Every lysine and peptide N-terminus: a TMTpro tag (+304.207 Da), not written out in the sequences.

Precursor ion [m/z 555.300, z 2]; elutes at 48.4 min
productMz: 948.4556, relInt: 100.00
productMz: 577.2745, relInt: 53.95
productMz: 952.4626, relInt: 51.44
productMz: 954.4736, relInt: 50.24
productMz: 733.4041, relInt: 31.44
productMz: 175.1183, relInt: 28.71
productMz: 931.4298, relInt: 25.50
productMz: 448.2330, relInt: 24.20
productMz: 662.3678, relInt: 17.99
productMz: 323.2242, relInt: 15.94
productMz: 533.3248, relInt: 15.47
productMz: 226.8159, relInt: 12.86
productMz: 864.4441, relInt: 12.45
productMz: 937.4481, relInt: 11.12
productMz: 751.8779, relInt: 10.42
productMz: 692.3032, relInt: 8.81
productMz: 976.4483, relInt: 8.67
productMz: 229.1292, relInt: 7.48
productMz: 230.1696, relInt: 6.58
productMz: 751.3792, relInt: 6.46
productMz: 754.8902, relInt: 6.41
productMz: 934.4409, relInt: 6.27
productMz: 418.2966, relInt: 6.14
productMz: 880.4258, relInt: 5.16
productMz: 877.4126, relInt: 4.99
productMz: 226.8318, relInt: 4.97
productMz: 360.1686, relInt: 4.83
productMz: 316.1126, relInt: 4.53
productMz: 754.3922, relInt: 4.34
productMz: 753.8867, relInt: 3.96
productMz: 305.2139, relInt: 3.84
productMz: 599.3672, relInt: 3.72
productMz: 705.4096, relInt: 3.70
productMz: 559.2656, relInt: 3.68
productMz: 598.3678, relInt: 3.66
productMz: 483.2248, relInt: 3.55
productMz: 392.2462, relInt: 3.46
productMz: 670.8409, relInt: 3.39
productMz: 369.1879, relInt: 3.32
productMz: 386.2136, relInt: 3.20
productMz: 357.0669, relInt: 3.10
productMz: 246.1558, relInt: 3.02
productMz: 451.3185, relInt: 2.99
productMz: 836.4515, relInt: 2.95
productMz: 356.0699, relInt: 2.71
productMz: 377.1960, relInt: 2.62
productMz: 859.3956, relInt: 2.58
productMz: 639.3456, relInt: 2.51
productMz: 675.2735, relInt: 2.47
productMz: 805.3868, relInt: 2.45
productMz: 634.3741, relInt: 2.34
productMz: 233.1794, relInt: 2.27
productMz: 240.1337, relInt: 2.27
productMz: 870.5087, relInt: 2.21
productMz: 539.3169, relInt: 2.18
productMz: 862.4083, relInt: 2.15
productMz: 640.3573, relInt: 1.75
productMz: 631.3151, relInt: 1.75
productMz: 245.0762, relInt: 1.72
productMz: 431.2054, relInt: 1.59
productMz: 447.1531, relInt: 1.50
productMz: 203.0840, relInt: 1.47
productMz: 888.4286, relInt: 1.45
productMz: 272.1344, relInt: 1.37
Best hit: LDEAMAR
Match probability: 0.99
Modified residues: only the fixed ones | Theoretical neutral mass: 1108.5871 Da | Share of listed intensity explained: 38% | Order not shown by the fragments: none
Marked peaks:
577.27	y5
733.40	b4
175.12	y1
448.23	y4
662.37	b3
533.32	b2
864.44	b5
692.30	y6
229.13	y2-NH3
418.30	b1
360.17	y3-NH3
316.11	internal-DEA
305.21	tag ion
705.41	a4
559.27	y5-H2O
246.16	y2
836.45	a5
377.20	y3
675.27	y6-NH3
634.37	a3
431.21	y4-NH3
447.15	internal-DEAM

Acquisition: Protease used: trypsin. What were the spectra measured on? Orbitrap Fusion Lumos.